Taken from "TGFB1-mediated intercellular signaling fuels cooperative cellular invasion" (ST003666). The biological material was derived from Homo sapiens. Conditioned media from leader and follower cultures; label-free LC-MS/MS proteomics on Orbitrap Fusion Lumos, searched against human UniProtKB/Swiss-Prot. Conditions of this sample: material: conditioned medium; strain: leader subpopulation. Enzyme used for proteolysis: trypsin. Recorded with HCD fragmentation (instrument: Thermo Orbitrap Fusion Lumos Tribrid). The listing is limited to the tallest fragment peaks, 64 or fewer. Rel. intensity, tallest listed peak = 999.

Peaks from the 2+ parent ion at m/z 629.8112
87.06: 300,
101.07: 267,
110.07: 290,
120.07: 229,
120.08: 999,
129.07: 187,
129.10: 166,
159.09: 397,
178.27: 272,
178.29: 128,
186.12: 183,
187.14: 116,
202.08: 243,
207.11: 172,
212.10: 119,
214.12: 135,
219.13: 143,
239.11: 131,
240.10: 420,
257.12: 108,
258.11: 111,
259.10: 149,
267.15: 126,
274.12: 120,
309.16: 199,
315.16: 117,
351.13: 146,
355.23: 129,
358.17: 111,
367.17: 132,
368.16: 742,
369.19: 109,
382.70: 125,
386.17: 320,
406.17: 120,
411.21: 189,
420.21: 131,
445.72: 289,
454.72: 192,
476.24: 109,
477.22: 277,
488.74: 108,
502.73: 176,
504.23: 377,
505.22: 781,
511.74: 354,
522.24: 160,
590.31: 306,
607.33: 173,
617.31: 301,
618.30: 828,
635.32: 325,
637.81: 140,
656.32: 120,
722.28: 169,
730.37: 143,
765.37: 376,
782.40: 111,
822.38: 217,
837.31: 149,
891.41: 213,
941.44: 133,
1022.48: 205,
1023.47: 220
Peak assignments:
87.06,imm. N
101.07,a1+
110.07,imm. H
120.07,y1+
120.08,imm. F
186.12,int. NV-CO
202.08,int. SN
214.12,int. NV
219.13,y2+
239.11,b2-H2O+
240.10,b2-NH3+
257.12,b2+
259.10,int. GSN
309.16,b5-H2O++
315.16,y3-H2O+
358.17,int. GSNV
367.17,b3-H2O+
368.16,b3-NH3+
382.70,b6-H2O++
406.17,int. FGSN
411.21,b7-H2O++
420.21,y4+
454.72,b8-H2O++
477.22,y5+
504.23,b4-H2O+
505.22,b4-NH3+
511.74,b9-H2O++
522.24,b4+
607.33,a5+
617.31,b5-H2O+
618.30,b5-NH3+
635.32,b5+
765.37,b6-NH3+
782.40,b6+
822.38,b7-NH3+
1022.48,b9-H2O+
1023.47,b9-NH3+
Candidate: QQQHLFGSNVT
Estimated probability: 99%
Mods: none
Formula: C54H83N17O18
Precursor error: -1.9 ppm
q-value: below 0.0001
Organism: Homo sapiens
Neutral mass: 1257.608 Da
Residues whose order the peaks leave open: Q3-H4, S8-N9